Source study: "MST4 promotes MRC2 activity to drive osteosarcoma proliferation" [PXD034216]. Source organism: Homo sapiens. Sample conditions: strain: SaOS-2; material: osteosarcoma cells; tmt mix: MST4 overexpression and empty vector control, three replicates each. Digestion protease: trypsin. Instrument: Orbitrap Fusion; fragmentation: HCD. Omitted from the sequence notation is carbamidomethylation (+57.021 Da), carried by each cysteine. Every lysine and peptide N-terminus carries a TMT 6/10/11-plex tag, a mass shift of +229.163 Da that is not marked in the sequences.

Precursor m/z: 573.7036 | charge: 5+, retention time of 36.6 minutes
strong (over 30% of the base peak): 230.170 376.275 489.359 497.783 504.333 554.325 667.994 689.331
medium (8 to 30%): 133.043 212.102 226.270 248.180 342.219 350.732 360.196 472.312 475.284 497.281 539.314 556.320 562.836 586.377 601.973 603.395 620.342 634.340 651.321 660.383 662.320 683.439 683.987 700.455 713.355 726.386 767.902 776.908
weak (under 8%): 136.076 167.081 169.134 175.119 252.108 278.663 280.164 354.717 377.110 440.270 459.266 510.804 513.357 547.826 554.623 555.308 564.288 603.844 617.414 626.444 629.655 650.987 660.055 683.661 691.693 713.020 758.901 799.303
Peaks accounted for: 376.28: y1+ | 489.36: y2+ | 603.40: y3+ | 700.46: y4+ | 350.73: y4++ | 440.27: b3++ | 497.78: b4++ | 554.33: b5++ | 634.34: b6++ | 726.39: b8++ | 776.91: b9++ | 601.97: b11+++ | 650.99: b12+++ | 689.33: b13+++ | 586.38: y3-NH3+ | 342.22: y4-NH3++ | 767.90: b9-H2O++ | 212.10: internal PN | 252.11: internal HN | 377.11: internal NM[Oxidation]D | 133.04: immonium C(cam) | 136.08: immonium Y | 230.17: tag ion | 651.32: b12+++ 13C
Possible peptides: {"KYEDICPSTHNM[Oxidation]DVPNIK": "99%"}
Chemical formula: C116[13C]12H205N28[15N]3O38S2; Monoisotopic mass: 2863.4817 Da; Error: -0.0 ppm; Bonds covered: 13 of 17; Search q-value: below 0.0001